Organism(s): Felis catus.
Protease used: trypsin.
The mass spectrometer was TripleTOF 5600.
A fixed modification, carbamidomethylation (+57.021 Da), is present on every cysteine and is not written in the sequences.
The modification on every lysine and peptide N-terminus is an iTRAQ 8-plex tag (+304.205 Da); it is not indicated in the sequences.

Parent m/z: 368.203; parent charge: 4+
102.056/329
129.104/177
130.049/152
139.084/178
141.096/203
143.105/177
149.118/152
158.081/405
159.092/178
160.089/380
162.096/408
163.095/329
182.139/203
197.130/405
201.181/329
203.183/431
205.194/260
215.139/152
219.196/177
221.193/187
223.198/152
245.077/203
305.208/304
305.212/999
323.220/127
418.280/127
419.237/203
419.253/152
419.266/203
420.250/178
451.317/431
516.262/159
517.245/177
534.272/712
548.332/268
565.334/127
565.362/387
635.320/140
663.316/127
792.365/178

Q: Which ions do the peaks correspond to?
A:
y1 +K: 451.32
y2 +N: 565.36
b1 +N: 419.25
b2 +D: 534.27
b3 +E: 663.32
b4 +E: 792.37
y2-NH3: 548.33
b2-H2O: 516.26
a3: 635.32
Imm-E: 102.06
cleaved tag: 305.21

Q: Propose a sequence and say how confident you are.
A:
1) NDEELNK (prob. 99%)